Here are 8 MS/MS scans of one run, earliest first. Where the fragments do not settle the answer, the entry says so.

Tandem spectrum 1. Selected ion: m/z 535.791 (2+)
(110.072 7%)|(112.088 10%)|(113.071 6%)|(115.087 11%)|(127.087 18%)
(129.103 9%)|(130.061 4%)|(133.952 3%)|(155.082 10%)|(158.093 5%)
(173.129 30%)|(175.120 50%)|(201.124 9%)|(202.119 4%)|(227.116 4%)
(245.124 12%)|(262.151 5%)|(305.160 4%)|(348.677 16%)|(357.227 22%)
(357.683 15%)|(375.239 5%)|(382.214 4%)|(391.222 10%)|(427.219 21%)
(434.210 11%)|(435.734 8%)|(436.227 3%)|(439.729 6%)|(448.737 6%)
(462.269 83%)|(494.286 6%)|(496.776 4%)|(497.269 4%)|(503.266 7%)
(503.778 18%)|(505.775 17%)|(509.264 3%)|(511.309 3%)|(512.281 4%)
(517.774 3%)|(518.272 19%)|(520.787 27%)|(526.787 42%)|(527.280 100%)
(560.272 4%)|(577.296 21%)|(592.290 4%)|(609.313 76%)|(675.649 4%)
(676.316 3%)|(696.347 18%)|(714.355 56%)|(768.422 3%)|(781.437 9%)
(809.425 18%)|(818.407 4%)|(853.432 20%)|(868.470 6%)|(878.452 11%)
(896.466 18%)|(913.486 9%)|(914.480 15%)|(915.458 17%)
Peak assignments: 110.07 -> H immonium, 112.09 -> R-NH3 immonium, 158.09 -> y1-NH3, 173.13 -> a2, 175.12 -> y1, 201.12 -> b2, 245.12 -> y2-NH3, 262.15 -> y2, 305.16 -> b5²⁺, 348.68 -> b6²⁺, 357.23 -> b3, 357.68 -> y6²⁺, 375.24 -> y3, 427.22 -> y7-NH3²⁺, 435.73 -> y7²⁺, 439.73 -> b8-H2O²⁺, 448.74 -> b8²⁺, 462.27 -> y4, 494.29 -> b4, 526.79 -> p-H2O²⁺, 527.28 -> p-NH3²⁺, 560.27 -> y5-NH3, 577.30 -> y5, 592.29 -> b5-NH3, 609.31 -> b5, 696.35 -> b6, 714.36 -> y6, 781.44 -> a7, 809.43 -> b7, 853.43 -> y7-NH3, 868.47 -> a8, 878.45 -> b8-H2O, 896.47 -> b8
Putative IDs:
1. SIRHDSISR [99%]
Chemical formula: C43H75N17O15
Monoisotopic mass: 1069.5629 Da
Share of listed intensity explained: 73%
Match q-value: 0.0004
Residues the ladder does not order: S1-I2

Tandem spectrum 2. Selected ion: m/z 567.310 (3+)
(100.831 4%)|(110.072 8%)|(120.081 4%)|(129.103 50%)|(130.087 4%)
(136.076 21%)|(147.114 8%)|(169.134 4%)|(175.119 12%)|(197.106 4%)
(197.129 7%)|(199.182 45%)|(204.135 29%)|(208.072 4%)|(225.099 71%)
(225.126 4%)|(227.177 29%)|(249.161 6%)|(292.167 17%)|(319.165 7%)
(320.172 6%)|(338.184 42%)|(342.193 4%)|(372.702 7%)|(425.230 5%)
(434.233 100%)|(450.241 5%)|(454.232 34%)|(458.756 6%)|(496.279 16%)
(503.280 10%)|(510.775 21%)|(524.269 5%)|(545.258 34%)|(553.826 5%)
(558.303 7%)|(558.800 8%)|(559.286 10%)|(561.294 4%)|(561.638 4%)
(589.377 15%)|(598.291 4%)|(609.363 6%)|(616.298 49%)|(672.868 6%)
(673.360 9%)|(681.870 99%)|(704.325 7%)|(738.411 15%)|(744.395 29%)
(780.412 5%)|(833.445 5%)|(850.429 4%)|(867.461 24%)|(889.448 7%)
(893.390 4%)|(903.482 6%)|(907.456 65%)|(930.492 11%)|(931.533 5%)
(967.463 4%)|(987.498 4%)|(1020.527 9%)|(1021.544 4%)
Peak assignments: 110.07 -> H immonium, 169.13 -> internal PV-CO, 175.12 -> y1, 197.11 -> a2, 197.13 -> internal PV, 225.10 -> b2, 320.17 -> b3-H2O, 338.18 -> b3, 342.19 -> y6²⁺, 425.23 -> y8-H2O²⁺, 434.23 -> y8²⁺, 496.28 -> internal PVIAD, 561.64 -> p-NH3³⁺, 672.87 -> y13-H2O²⁺, 673.36 -> y13-NH3²⁺, 681.87 -> y13²⁺, 738.41 -> y14²⁺, 833.45 -> b8, 850.43 -> y8-NH3, 867.46 -> y8
Putative IDs:
1. SHLPVIADPSHGTGRR [85%]
2. something else [15%]
Chemical formula: C72H118N26O22
Monoisotopic mass: 1698.8914 Da
Share of listed intensity explained: 42%
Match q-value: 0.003
Residues the ladder does not order: S1-H2, P4-D8, P9-S10, H11-R15

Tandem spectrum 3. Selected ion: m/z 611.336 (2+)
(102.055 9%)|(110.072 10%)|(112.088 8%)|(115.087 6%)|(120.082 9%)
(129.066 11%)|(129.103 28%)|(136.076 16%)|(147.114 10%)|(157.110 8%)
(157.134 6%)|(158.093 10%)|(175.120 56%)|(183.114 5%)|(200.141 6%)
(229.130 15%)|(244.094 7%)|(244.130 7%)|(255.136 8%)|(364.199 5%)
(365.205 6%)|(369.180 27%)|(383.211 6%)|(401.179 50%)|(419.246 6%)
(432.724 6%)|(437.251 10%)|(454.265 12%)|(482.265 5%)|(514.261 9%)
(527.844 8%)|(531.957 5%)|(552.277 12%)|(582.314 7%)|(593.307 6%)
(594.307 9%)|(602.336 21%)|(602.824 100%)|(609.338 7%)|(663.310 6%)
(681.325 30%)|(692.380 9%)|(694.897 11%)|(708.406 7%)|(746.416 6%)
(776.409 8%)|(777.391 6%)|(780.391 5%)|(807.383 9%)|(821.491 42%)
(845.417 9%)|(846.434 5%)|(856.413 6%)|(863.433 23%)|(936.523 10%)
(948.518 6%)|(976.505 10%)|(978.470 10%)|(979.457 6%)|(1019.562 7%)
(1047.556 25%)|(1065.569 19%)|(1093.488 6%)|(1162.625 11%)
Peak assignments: 102.06 -> E immonium, 112.09 -> R-NH3 immonium, 136.08 -> Y immonium, 157.11 -> y1-H2O, 158.09 -> y1-NH3, 175.12 -> y1, 229.13 -> y2-NH3, 401.18 -> b3, 514.26 -> b4, 602.34 -> p-H2O²⁺, 602.82 -> p-NH3²⁺, 609.34 -> y5, 708.41 -> y6, 821.49 -> y7, 845.42 -> b7-H2O, 863.43 -> b7, 936.52 -> y8, 948.52 -> a8, 976.51 -> b8, 1019.56 -> a9, 1047.56 -> b9, 1065.57 -> y9
Putative IDs:
1. REDLVYSIAR [99%]
Chemical formula: C53H88N16O17
Monoisotopic mass: 1220.6513 Da
Share of listed intensity explained: 56%
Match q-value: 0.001
Residues the ladder does not order: Y6-S7

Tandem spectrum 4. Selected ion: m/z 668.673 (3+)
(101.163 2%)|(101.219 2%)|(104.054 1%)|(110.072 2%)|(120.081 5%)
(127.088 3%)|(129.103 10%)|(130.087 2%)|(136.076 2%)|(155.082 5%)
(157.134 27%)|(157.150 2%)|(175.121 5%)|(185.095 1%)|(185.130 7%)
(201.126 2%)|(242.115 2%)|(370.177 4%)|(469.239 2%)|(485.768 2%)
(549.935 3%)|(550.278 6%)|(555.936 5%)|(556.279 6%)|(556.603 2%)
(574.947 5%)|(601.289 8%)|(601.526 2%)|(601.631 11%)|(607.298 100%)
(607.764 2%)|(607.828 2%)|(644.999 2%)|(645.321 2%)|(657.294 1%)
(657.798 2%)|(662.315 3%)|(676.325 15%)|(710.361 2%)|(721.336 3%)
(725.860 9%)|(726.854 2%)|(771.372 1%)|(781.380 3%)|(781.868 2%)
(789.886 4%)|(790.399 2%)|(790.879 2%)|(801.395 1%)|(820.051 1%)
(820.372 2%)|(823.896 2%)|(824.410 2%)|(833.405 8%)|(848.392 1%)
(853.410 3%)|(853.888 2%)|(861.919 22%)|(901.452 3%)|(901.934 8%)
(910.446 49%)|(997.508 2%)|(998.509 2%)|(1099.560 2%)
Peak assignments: 110.07 -> H immonium, 120.08 -> F immonium, 127.09 -> internal PG-CO, 136.08 -> Y immonium, 155.08 -> internal PG, 157.13 -> a2, 175.12 -> y1, 185.13 -> b2, 242.12 -> internal PGS, 370.18 -> internal PGSQ, 550.28 -> y8²⁺, 574.95 -> y14³⁺, 607.30 -> y15³⁺, 676.33 -> y10²⁺, 710.36 -> y5, 725.86 -> y11²⁺, 781.38 -> y12-NH3²⁺, 789.89 -> y12²⁺, 824.41 -> y13-H2O²⁺, 833.41 -> y13²⁺, 853.41 -> y14-NH3²⁺, 861.92 -> y14²⁺, 901.93 -> y15-NH3²⁺, 910.45 -> y15²⁺, 1099.56 -> y8
Putative IDs:
1. ALPGSQVHDEIFYSRER [99%]
Chemical formula: C88H134N26O28
Monoisotopic mass: 2002.9861 Da
Share of listed intensity explained: 73%
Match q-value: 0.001
Residues the ladder does not order: A1-L2, H8-D9, E10-F12, Y13-E16

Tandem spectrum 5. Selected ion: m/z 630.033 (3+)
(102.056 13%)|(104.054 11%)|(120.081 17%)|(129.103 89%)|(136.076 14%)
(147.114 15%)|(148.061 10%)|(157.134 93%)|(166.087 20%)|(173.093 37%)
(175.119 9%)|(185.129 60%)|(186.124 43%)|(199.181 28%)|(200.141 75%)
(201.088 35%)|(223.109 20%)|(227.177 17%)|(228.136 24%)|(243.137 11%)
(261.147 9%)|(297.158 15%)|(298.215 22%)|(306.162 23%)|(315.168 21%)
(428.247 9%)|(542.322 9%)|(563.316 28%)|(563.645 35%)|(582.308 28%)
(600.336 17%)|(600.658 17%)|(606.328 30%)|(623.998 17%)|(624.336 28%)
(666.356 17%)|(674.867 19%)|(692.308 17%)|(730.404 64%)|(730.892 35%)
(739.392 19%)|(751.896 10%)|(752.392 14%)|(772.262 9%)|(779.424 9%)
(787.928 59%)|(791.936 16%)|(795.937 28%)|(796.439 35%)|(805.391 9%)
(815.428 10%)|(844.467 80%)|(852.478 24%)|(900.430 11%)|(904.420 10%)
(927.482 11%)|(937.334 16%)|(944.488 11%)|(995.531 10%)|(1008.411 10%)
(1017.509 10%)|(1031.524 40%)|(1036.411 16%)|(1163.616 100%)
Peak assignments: none
Putative IDs: unassigned

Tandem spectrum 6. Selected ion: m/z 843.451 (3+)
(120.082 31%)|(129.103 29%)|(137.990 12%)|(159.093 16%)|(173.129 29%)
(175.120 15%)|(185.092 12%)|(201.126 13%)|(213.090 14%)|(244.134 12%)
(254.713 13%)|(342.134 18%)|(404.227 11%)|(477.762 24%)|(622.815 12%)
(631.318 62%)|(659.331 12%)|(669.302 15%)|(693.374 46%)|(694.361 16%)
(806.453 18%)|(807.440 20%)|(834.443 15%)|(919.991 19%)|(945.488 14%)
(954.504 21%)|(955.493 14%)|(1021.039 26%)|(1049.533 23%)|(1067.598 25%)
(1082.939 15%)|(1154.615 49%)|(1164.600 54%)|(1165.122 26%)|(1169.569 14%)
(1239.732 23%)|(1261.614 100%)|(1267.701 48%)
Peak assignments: 120.08 -> F immonium, 173.13 -> a2, 175.12 -> y1, 201.13 -> b2, 631.32 -> y11²⁺, 693.37 -> y6, 806.45 -> y7, 1049.53 -> y9, 1154.62 -> b10, 1164.60 -> y20²⁺, 1261.61 -> y11, 1267.70 -> b11
Putative IDs:
1. SLPEDRPVLFIPDENLGQYVAR [90%]
Chemical formula: C114H178N30O35
Monoisotopic mass: 2527.3071 Da
Share of listed intensity explained: 52%
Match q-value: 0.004
Residues the ladder does not order: S1-L2, P3-F10, P12-D13, E14-N15, G17-A21

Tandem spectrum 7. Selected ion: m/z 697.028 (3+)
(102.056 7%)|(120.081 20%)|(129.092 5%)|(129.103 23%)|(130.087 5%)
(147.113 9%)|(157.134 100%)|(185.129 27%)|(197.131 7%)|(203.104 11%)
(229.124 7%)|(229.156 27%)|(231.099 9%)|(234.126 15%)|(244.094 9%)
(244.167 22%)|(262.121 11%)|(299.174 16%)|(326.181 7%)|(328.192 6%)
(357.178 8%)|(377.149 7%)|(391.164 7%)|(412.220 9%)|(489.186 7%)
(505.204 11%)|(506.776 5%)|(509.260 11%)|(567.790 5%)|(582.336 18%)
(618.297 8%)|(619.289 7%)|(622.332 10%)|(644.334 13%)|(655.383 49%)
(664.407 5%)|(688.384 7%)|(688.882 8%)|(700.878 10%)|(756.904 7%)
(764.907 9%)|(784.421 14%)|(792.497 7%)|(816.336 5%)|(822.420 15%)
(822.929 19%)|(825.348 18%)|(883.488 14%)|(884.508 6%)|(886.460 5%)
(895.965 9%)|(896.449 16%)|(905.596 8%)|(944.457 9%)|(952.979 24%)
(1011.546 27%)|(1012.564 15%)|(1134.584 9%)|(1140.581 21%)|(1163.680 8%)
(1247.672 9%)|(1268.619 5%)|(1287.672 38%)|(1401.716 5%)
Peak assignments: 102.06 -> E immonium, 120.08 -> F immonium, 129.10 -> y1-H2O, 130.09 -> y1-NH3, 147.11 -> y1, 157.13 -> a2, 185.13 -> b2, 234.13 -> internal NF-CO, 244.09 -> internal DQ, 244.17 -> y2, 262.12 -> internal NF, 299.17 -> b3, 328.19 -> y6²⁺, 357.18 -> internal DQI, 377.15 -> internal NFD, 391.16 -> internal FDQ, 412.22 -> internal EPGK, 505.20 -> internal NFDQ, 644.33 -> y12²⁺, 655.38 -> y6, 700.88 -> y13²⁺, 764.91 -> y14²⁺, 784.42 -> y7, 822.42 -> y15²⁺, 822.93 -> y15²⁺ M+1, 883.49 -> y8, 895.97 -> y16²⁺, 944.46 -> y17-NH3²⁺, 952.98 -> y17²⁺, 1011.55 -> y10, 1140.58 -> y11, 1287.67 -> y12
Putative IDs:
1. AINFDQIFEGAVEPGKEPK [99%]
Chemical formula: C95H145N23O30
Monoisotopic mass: 2088.0528 Da
Share of listed intensity explained: 67%
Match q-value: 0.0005
Residues the ladder does not order: A1-I2, G10-A11, P14-E17

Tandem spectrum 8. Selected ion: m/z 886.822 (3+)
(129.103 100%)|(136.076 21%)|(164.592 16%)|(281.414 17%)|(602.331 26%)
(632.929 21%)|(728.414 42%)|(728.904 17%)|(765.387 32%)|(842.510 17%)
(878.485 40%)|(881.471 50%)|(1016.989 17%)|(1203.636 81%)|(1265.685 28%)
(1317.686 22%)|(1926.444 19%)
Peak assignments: none
Putative IDs: unidentified

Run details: The biological material was derived from Desulfofundulus sp. TPOSR. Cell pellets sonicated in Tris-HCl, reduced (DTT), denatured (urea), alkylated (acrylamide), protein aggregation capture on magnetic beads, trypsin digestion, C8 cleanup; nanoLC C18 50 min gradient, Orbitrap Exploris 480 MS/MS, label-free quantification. Conditions of this sample: strain: TPOSR (DSM 110707); genome: GCF_011393055.1; material: cells; treatment: methanol (20 mM) as electron donor; time: mid-exponential phase. Digestion of the proteins employed trypsin. Spectra from Orbitrap Exploris 480, fragmentation method HCD.